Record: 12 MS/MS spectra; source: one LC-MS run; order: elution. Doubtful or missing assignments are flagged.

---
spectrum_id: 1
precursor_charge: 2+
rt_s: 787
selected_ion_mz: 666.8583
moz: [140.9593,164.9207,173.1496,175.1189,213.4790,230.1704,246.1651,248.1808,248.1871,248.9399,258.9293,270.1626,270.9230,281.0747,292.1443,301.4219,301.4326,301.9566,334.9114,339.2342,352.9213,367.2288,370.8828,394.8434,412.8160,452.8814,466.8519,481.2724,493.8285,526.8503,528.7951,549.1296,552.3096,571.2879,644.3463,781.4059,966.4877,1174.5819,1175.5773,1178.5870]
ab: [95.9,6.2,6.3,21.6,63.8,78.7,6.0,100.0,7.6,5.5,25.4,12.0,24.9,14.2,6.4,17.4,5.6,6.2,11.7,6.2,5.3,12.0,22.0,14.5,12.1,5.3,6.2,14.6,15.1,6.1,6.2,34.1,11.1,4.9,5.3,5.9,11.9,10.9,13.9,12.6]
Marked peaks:
- 230.1704: whole tag
- 175.1189: y1+
- 481.2724: b2+
- 367.2288: b1+
- 966.4877: y10+
- 552.3096: b3+
- 339.2342: a1+
- 781.4059: y8+
- 644.3463: y7+
- 571.2879: b10-NH3++
Best match: (tmt)-HNAHGAGNGLR
Reliability: very likely, 90%
Also possible: none
Cleavages seen: 5 of 10
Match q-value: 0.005

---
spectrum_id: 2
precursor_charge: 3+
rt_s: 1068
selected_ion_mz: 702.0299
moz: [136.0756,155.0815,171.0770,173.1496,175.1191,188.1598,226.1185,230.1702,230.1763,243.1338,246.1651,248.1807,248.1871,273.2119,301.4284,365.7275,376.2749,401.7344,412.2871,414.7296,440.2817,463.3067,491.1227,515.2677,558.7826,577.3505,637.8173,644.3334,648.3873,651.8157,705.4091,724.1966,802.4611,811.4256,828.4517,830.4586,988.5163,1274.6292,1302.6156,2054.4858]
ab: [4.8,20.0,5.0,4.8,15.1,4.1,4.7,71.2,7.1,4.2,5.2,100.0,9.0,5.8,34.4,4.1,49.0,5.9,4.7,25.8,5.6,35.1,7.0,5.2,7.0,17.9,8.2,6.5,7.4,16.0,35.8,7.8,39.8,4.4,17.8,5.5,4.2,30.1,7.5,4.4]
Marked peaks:
- 230.1702: whole tag
- 376.2749: y1+
- 802.4611: y6+
- 705.4091: y5+
- 463.3067: y2+
- 1274.6292: a12+
- 414.7296: b6++
- 155.0815: PG internal
- 577.3505: y3+
- 828.4517: b6+
- 651.8157: b12++
- 1302.6156: b12+
- 648.3873: y4+
- 558.7826: b10++
- 401.7344: y6++
- 273.2119: a1+
- 440.2817: b2-NH3+
- 515.2677: b9++
- 226.1185: PGA internal
- 811.4256: b6-NH3+
- 988.5163: y8+
Best match: (tmt)-ARAGQDSGGSGEPGANSK(tmt)
Reliability: near certain, 99%
Also possible: none
Cleavages seen: 9 of 17
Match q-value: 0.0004

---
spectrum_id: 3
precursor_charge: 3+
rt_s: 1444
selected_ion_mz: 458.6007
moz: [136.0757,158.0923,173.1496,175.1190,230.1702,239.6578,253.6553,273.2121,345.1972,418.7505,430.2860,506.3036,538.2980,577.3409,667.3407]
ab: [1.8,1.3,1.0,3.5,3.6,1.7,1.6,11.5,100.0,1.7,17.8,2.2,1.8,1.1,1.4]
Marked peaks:
- 230.1702: whole tag
- 175.1190: y1+
- 506.3036: b2-NH3+
- 136.0757: Imm-Y
- 538.2980: y4+
- 418.7505: b5++
- 253.6553: b2-NH3++
- 667.3407: y5+
- 158.0923: y1-NH3+
- 577.3409: b3-NH3+
Best match: (tmt)-RHALEYSLR
Reliability: very likely, 90%
Also possible: none
Cleavages seen: 3 of 8
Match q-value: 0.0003

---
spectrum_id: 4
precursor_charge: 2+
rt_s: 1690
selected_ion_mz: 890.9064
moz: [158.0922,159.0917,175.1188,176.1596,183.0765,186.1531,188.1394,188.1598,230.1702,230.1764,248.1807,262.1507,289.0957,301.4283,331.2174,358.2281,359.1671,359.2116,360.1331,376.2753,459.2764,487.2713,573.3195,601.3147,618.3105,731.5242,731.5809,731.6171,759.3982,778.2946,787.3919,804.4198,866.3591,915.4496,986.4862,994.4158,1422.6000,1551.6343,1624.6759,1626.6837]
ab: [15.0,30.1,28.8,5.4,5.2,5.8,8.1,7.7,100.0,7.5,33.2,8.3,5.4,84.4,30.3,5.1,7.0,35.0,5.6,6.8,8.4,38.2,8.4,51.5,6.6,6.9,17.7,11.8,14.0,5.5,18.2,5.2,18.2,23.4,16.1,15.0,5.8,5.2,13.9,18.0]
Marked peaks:
- 230.1702: whole tag
- 601.3147: b3+
- 487.2713: b2+
- 359.2116: b1+
- 331.2174: a1+
- 159.0917: Imm-W
- 175.1188: y1+
- 915.4496: b5+
- 866.3591: y7+
- 787.3919: b4+
- 986.4862: b6+
- 158.0922: y1-NH3+
- 994.4158: y8+
- 759.3982: a4+
- 573.3195: a3+
- 459.2764: a2+
- 262.1507: y2+
- 359.1671: y3-NH3+
- 1422.6000: y11+
- 360.1331: AQC(cam) internal
- 778.2946: y6-NH3+
- 289.0957: QC(cam) internal
Best match: (tmt)-EQNWQAQC(cam)MNSR
Reliability: near certain, 99%
Also possible: none
Cleavages seen: 8 of 11
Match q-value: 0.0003

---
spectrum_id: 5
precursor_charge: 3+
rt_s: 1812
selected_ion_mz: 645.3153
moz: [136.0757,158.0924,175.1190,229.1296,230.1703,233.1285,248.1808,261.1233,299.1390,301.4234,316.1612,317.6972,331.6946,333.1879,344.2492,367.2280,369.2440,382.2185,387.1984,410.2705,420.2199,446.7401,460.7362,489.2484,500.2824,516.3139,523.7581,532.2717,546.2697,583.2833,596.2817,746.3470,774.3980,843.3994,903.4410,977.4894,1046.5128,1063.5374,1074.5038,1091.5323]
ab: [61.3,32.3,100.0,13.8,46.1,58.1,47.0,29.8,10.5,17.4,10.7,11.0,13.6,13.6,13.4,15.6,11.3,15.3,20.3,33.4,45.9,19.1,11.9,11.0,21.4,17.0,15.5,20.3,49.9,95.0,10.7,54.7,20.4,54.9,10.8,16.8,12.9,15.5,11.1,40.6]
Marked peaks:
- 175.1190: y1+
- 583.2833: y5+
- 136.0757: Imm-Y
- 233.1285: PY-CO internal
- 843.3994: y7+
- 746.3470: y6+
- 546.2697: b7++
- 230.1703: whole tag
- 420.2199: y4+
- 1091.5323: b7+
- 158.0924: y1-NH3+
- 261.1233: PY internal
- 774.3980: b4-NH3+
- 516.3139: b2-NH3+
- 977.4894: b6+
- 1063.5374: a7+
- 229.1296: y2-NH3+
- 331.6946: b3++
- 333.1879: y3+
- 460.7362: b5++
- 1074.5038: b7-NH3+
- 489.2484: b6++
- 903.4410: b5-NH3+
- 316.1612: y3-NH3+
Best match: (tmt)-RFEEEGNPYYSSAR
Reliability: near certain, 99%
Also possible: none
Cleavages seen: 9 of 13
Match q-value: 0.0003

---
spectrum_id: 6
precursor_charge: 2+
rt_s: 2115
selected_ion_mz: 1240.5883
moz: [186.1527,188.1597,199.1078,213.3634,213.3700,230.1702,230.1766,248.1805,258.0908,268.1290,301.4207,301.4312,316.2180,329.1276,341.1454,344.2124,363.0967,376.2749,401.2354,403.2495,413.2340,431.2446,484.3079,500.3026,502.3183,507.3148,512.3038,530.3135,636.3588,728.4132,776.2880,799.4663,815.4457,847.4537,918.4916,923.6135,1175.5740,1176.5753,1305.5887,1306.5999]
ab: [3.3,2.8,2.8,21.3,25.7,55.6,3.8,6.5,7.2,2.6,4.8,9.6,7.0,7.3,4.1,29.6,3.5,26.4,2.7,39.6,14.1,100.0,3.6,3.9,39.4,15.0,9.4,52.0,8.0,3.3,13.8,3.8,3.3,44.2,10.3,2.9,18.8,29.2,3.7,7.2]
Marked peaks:
- 431.2446: b2+
- 230.1702: whole tag
- 530.3135: b3+
- 847.4537: y5+
- 403.2495: a2+
- 502.3183: a3+
- 344.2124: b1+
- 376.2749: y1+
- 1175.5740: y8+
- 507.3148: y2+
- 413.2340: b2-H2O+
- 918.4916: y6+
- 512.3038: b3-H2O+
- 636.3588: y3+
- 329.1276: PC(cam)A internal
- 258.0908: PC(cam) internal
- 316.2180: a1+
- 341.1454: PNE internal
- 1305.5887: b10+
- 363.0967: C(cam)SD internal
- 728.4132: b5+
- 815.4457: b6+
- 199.1078: PT internal
Best match: (tmt)-NSVPTSQC(cam)SDPC(cam)APNEMK(tmt)
Reliability: near certain, 99%
Also possible: none
Cleavages seen: 11 of 17
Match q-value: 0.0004

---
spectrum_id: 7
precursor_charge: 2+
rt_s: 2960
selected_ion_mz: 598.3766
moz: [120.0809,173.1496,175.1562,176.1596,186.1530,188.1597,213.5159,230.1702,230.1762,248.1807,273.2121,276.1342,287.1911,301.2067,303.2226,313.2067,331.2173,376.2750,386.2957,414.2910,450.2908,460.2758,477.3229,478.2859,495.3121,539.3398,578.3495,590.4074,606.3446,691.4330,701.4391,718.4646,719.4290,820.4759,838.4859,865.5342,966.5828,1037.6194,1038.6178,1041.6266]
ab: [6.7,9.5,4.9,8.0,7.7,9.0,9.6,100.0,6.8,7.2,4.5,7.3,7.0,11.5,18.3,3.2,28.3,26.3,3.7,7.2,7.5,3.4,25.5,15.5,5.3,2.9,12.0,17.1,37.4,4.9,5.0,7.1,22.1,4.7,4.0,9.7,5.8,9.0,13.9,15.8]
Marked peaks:
- 230.1702: whole tag
- 331.2173: b1+
- 376.2750: y1+
- 303.2226: a1+
- 865.5342: y6+
- 120.0809: Imm-F
- 820.4759: b6+
Best match: (tmt)-TLSAAFK(tmt)
Reliability: long shot, 35%
Also possible: (tmt)-AGTFLTK(tmt) - long shot, 10%

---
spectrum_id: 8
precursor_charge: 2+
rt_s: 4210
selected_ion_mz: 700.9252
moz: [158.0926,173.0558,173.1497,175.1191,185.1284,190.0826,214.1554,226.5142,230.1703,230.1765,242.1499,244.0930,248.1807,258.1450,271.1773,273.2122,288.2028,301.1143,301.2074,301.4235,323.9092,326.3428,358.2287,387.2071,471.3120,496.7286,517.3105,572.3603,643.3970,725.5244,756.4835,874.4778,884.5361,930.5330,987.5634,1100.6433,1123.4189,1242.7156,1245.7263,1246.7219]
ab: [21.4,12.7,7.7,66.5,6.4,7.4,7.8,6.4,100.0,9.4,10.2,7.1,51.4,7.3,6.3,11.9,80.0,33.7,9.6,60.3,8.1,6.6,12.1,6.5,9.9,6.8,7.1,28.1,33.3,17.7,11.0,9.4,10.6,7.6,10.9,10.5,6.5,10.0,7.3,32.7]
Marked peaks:
- 230.1703: whole tag
- 175.1191: y1+
- 643.3970: b5+
- 572.3603: b4+
- 158.0926: y1-NH3+
- 358.2287: b2+
- 273.2122: a1+
- 756.4835: b6+
- 884.5361: b7+
- 1100.6433: y11+
- 471.3120: b3+
- 301.2074: b1+
- 930.5330: y9+
- 517.3105: y5+
Best match: (tmt)-AGLTALQLAASR
Reliability: near certain, 99%
Also possible: none
Cleavages seen: 8 of 11
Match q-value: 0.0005

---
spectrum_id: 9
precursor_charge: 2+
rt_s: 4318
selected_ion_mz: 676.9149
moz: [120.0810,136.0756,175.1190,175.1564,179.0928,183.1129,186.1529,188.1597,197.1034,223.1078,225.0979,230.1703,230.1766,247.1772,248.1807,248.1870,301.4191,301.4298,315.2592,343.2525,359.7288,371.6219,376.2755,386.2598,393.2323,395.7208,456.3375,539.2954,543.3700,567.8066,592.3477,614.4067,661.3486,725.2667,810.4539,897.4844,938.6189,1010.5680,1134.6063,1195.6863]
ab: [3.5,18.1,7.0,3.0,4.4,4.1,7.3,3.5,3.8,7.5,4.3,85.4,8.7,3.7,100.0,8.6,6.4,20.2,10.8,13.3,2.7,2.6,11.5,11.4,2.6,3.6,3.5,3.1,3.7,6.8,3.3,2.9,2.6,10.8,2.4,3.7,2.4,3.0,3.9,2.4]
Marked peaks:
- 230.1703: whole tag
- 343.2525: b1+
- 376.2755: y1+
- 315.2592: a1+
- 543.3700: b3+
- 897.4844: y6+
- 456.3375: b2+
- 120.0810: Imm-F
- 592.3477: y3+
- 1010.5680: y7+
- 614.4067: b4+
- 810.4539: y5+
Best match: (tmt)-IISAFSEK(tmt)
Reliability: very likely, 90%
Also possible: none
Cleavages seen: 6 of 7
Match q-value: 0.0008

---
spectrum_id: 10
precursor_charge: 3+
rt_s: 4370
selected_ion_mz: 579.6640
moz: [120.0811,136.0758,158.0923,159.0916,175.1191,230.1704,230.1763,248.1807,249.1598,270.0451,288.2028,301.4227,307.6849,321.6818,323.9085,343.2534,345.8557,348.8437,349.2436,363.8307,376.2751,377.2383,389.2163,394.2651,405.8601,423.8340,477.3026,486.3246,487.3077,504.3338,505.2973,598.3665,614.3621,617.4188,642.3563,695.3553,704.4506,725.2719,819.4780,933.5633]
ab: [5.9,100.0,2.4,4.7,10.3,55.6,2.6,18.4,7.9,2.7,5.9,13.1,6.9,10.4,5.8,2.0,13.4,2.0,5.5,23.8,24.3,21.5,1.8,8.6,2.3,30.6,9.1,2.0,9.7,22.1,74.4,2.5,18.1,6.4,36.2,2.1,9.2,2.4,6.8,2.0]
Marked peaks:
- 136.0758: Imm-Y
- 505.2973: b2+
- 230.1704: whole tag
- 642.3563: b3+
- 376.2751: y1+
- 504.3338: y2+
- 377.2383: b1+
- 614.3621: a3+
- 321.6818: b3++
- 487.3077: y2-NH3+
- 704.4506: y4+
- 477.3026: a2+
- 819.4780: y5+
- 617.4188: y3+
- 120.0811: Imm-F
- 349.2436: a1+
- 486.3246: y2-H2O+
Best match: (tmt)-FQHYLDSLQK(tmt)
Reliability: near certain, 99%
Also possible: none
Cleavages seen: 8 of 9
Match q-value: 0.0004

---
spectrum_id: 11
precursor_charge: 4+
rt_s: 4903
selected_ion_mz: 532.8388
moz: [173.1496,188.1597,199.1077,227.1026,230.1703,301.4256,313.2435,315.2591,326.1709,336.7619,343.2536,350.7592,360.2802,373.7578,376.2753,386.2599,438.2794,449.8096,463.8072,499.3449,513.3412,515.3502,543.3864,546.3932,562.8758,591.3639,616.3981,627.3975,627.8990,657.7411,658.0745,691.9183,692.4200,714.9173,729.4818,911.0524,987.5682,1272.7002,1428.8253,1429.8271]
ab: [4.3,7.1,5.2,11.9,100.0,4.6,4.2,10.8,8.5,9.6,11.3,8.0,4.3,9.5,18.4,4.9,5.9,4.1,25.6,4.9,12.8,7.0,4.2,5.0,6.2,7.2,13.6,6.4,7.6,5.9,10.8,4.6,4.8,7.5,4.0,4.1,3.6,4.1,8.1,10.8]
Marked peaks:
- 230.1703: whole tag
- 463.8072: b4++
- 376.2753: y1+
- 616.3981: y3-NH3+
- 513.3412: b5++
- 227.1026: PE internal
- 343.2536: b1+
- 1429.8271: y10+ isotope
- 315.2591: a1+
- 373.7578: y4++
- 326.1709: PEV internal
- 1428.8253: y10+
- 350.7592: b2++
- 627.8990: b7++ isotope
- 714.9173: y10++
- 515.3502: y2-NH3+
- 627.3975: b7++
- 562.8758: b6++
- 438.2794: y5++
- 199.1077: PE-CO internal
- 692.4200: b8++ isotope
- 691.9183: b8++
- 729.4818: y4-NH3+
- 987.5682: y6-NH3+
Best match: (tmt)-LK(tmt)PEVVEELTRK(tmt)
Reliability: near certain, 99%
Also possible: none
Cleavages seen: 8 of 11
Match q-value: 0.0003

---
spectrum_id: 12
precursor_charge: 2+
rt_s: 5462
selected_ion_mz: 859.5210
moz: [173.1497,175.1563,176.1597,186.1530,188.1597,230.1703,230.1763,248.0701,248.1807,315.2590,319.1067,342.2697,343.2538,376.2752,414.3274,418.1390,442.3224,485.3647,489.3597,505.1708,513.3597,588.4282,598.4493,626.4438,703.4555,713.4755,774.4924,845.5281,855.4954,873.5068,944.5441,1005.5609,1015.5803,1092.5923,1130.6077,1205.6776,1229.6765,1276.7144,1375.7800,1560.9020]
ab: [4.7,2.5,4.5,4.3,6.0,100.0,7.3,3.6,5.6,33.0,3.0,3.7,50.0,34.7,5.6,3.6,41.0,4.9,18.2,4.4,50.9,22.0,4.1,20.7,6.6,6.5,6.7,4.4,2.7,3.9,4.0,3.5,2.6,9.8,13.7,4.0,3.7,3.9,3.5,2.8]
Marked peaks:
- 230.1703: whole tag
- 513.3597: b3+
- 343.2538: b1+
- 442.3224: b2+
- 376.2752: y1+
- 315.2590: a1+
- 588.4282: y3+
- 626.4438: b4+
- 489.3597: y2+
- 1130.6077: b9+
- 1092.5923: y8+
- 774.4924: y5+
- 703.4555: y4+
- 713.4755: b5+
- 414.3274: a2+
- 485.3647: a3+
- 845.5281: y6+
- 598.4493: a4+
- 1205.6776: y9+
- 944.5441: b7+
- 873.5068: b6+
- 1276.7144: y10+
- 1229.6765: b10+
- 248.0701: SC(cam) internal
- 418.1390: C(cam)AAD internal
- 1005.5609: y7+
- 1375.7800: y11+
- 319.1067: SC(cam)A internal
- 855.4954: b6-H2O+
- 1015.5803: b8+
Best match: (tmt)-IVAISC(cam)AADVLK(tmt)
Reliability: near certain, 99%
Also possible: none
Cleavages seen: 11 of 11
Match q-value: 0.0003

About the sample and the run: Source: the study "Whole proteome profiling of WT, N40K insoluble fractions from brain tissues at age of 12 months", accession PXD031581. Source organism: Mus musculus. Conditions of this sample: run type: fraction series; material: hippocampus; time: 12 months of age; extract: RIPA-insoluble fraction (8 M urea, 2% SDS); tmt mix: wild type and N40K transgenic; fraction: 29. Proteolysis: trypsin. Instrument: Q Exactive HF; fragmentation: HCD.